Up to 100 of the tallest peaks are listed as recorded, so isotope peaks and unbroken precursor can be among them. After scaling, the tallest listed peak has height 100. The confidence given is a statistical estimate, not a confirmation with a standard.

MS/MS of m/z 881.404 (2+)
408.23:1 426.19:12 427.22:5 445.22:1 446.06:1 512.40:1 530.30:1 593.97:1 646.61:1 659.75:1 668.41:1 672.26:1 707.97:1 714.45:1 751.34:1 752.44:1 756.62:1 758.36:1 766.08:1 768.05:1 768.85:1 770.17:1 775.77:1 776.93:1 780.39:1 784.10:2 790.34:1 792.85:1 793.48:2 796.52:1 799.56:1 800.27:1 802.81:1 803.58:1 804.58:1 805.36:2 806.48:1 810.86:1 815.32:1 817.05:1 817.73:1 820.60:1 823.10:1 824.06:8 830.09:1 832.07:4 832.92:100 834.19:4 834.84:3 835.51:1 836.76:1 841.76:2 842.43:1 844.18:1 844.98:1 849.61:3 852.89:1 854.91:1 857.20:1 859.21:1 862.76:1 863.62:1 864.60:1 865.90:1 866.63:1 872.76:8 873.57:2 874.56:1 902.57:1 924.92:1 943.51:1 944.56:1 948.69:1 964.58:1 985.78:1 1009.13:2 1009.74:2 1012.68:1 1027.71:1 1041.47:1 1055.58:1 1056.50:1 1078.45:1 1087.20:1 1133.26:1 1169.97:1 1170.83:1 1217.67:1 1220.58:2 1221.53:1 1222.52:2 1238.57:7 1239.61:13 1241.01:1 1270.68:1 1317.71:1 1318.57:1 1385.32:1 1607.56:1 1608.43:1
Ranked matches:
  (tmt)-SQPGAEGSPES(ph)PPGR | very likely
Elemental formula: C67[13C]4H114N20[15N]O29P
Theoretical neutral mass: 1760.7933 Da
Matched intensity: 12%
Bonds covered: 2 of 14
Protein: Muscarinic acetylcholine receptor M1 (Chrm1, P12657)
Taxon: Mus musculus
Residues the ladder does not order: S1-P3, G4-S11, P12-R15
Interpreted peaks: 426.19 y4, 1220.58 y12, 1238.57 b11-H3PO4, 872.76 precursor-H2O++, 1221.53 y12 M+1

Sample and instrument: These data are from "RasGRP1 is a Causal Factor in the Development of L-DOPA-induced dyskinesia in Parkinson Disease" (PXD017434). The sample was obtained from Mus musculus. Conditions of this sample: material: striatum; treatment: L-DOPA; extract: phosphopeptide enrichment (Fe-NTA). Proteolysis was carried out with trypsin. Recorded with CID fragmentation (instrument: Orbitrap Fusion). Low-resolution MS/MS; allow 0.5 m/z on fragment masses.